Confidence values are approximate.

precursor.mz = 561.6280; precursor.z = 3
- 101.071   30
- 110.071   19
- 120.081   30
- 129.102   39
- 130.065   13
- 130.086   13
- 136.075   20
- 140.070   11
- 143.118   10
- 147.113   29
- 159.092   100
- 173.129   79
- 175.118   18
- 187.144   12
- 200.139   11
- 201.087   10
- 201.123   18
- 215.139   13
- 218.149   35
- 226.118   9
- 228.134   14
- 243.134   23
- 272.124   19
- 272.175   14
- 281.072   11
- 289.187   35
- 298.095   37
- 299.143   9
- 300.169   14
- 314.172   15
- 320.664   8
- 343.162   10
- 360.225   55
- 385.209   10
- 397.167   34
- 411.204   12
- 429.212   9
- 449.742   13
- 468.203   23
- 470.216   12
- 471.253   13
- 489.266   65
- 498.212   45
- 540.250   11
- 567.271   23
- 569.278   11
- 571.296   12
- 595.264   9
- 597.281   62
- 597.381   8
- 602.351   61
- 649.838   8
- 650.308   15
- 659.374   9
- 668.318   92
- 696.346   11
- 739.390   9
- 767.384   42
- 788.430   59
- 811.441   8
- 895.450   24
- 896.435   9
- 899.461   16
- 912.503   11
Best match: TVC[Carbamidomethyl]HVAVQWLEAAAK, probability 99%
Modifications: carbamidomethylation on C3; Chemical formula: C75H119N21O21S; Calculated mass: 1681.8610 Da; Error: +0.7 ppm; Share of listed intensity explained: 82%; Bonds covered: 12 of 14; Measured neutral mass: 1681.862 Da; Residues the ladder does not order: T1-V2, C3-H4
Marked peaks: imm(Q) (101.071) | imm(H) (110.071) | y1-H2O (129.102) | y1-NH3 (130.086) | y1 (147.113) | imm(W) (159.092) | a2 (173.129) | y2-H2O (200.139) | internal EA (201.087) | b2 (201.123) | internal LE-CO (215.139) | y2 (218.149) | internal VQ (228.134) | internal LE (243.134) | internal EAA (272.124) | internal WL-CO (272.175) | y3 (289.187) | internal C[Carbamidomethyl]H (298.095) | b5++ (299.143) | internal WL (300.169) | internal LEA (314.172) | internal EAAA (343.162) | y4 (360.225) | internal LEAA (385.209) | internal VC[Carbamidomethyl]H (397.167) | internal WLE-H2O (411.204) | internal WLE (429.212) | y8-H2O++ (449.742) | internal C[Carbamidomethyl]HVA (468.203) | a4 (470.216) | y5-H2O (471.253) | y5 (489.266) | b4 (498.212) | b5 (597.281) | y6 (602.351) | b6-H2O (650.308) | b6 (668.318) | a7 (739.390) | b7 (767.384) | y7 (788.430) | b8 (895.450) | y8-NH3 (899.461)

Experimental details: Experimental condition: run type: standard. How were the ions fragmented? By HCD. The peptides are synthetic standards.